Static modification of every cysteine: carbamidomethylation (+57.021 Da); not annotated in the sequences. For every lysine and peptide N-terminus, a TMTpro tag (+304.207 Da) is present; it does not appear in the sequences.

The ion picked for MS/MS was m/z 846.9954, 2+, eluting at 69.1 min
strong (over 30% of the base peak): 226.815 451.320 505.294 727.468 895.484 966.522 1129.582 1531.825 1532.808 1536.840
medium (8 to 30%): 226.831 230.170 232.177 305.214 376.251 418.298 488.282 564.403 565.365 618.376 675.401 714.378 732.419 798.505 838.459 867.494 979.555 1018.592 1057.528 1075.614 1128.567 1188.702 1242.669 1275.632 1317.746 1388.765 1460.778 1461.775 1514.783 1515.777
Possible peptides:
  AELGGYAYIK - 0.99
Calculated monoisotopic mass: 1691.9744 Da
Precursor mass error: +1.1 ppm
Bonds covered: 9 of 9
Source protein: Organic solvent tolerance protein (ostA, Q6MLA3)
Residues: 162-171
Protein's organism: Bdellovibrio bacteriovorus
Measured neutral mass: 1691.976 Da
Matched peaks:
ion	m/z
intact tag	305.214
b1	376.251
y1	451.320
b2	505.294
y2	564.403
b3	618.376
b4	675.401
y3	727.468
b5	732.419
y4	798.505
a6	867.494
b6	895.484
b7	966.522
y6	1018.592
y7	1075.614
b8	1129.582
y8	1188.702
b9	1242.669
y9	1317.746

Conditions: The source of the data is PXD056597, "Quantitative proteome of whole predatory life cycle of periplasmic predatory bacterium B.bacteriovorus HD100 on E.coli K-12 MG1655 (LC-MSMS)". The specimen is from Bdellovibrio bacteriovorus HD100. Recorded for this sample: strain: HD100 and K-12 MG1655; material: cell pellet; genotype: wild type; medium: Ca/HEPES buffer. Enzyme: trypsin. Source instrument: Orbitrap Fusion Lumos.